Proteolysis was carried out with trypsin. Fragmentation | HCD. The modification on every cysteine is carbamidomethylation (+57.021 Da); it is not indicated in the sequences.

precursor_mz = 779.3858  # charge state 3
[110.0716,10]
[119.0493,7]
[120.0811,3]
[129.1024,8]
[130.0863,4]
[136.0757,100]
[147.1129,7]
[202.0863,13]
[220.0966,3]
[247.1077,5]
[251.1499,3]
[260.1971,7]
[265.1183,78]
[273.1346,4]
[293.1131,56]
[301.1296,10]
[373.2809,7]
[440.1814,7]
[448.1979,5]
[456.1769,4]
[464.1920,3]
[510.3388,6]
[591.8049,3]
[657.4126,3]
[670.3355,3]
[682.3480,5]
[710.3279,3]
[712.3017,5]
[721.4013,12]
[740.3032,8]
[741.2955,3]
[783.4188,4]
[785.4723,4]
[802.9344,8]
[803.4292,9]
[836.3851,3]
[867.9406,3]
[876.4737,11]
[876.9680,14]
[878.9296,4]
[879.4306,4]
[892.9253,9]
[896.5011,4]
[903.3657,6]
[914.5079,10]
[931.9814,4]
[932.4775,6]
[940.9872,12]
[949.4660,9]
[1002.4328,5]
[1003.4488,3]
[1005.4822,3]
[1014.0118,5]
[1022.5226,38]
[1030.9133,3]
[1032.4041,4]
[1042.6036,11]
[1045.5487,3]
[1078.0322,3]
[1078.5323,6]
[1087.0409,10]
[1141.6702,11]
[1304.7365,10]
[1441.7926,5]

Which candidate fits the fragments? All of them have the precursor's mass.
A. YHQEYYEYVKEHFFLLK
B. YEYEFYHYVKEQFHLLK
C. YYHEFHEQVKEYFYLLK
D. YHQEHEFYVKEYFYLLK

YEYEFYHYVKEQFHLLK, labeled B. Ion matches (b and y): 5 for A, 20 for B, 6 for C and 5 for D.

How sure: very high
Peaks accounted for:
ion	m/z
immonium Y	136.0757
a2	265.1183
b2	293.1131
y15^2+	1022.5226
y13^2+ 13C	876.9680
y14^2+	940.9872
y11^2+	721.4013
y13^2+	876.4737
y8	1042.6036
y9	1141.6702
y16^2+	1087.0409
immonium H	110.0716
y10	1304.7365
int YH	301.1296
y7	914.5079
y12^2+ 13C	803.4292
y12^2+	802.9344
y1-18	129.1024
y3	373.2809
y2	260.1971
y1	147.1129
int YEF	440.1814
y14-17^2+	932.4775
y16-17^2+	1078.5323
y4	510.3388
y11	1441.7926
int FYH	448.1979
y15-17^2+	1014.0118
int YH-28	273.1346
b3	456.1769
y7-18	896.5011
y14-18^2+	931.9814
y1-17	130.0863
b7	1032.4041
y6	785.4723
int HL	251.1499
y16-18^2+	1078.0322
y5	657.4126
immonium F	120.0811
int YHY	464.1920